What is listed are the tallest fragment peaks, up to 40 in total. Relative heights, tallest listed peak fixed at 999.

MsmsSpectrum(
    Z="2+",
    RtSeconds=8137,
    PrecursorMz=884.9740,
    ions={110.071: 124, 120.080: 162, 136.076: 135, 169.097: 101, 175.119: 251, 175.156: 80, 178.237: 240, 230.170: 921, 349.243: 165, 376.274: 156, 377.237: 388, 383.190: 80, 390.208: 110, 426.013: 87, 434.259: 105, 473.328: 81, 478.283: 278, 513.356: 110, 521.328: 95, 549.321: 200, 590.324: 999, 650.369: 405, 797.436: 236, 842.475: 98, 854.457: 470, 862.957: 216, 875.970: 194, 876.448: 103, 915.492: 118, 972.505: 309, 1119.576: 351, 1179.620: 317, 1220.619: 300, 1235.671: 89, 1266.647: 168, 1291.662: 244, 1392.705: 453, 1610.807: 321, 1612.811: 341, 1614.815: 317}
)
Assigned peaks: y(5) 590.324, cleaved tag 230.170, b(6) 854.457, y(13) 1392.705, b(4) 650.369, b(1) 377.237, y(10) 1119.576, b(9) 1179.620, y(9) 972.505, y(11) 1220.619, b(2) 478.283, y(1) 175.119, y(12) 1291.662, b(5) 797.436, b(3) 549.321, p-H2O^2 875.970, b(10) 1266.647, a(1) 349.243, Imm-F 120.080, y(8) 915.492, y(3) 390.208, a(3) 521.328, internal GPLD 383.190
Potential peptides: {"(+229.16)-FTATFGPLDSLNTR": 0.99}
Mods: a TMT 6/10/11-plex tag on the N-terminus | Formula: C77[13C]4H126N19[15N]O24 | Calculated monoisotopic mass: 1767.9358 Da | Matched intensity: 73% | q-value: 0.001 | Protein: pyruvate carboxylase (PC, A0ABI8ASF2) | Protein positions: 1088-1101 | Observed mass: 1767.933 Da | Order taken from the database: P7-D9, N12-T13

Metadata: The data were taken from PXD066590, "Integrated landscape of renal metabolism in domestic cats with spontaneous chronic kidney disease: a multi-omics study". In terms of species, the sample is from Felis catus. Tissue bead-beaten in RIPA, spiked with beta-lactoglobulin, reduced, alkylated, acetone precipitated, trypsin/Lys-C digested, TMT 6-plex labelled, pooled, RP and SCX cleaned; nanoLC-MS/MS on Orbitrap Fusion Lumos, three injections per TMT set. Experimental condition: material: kidney medulla. Proteolysis: trypsin. Spectrometer: Orbitrap Fusion Lumos.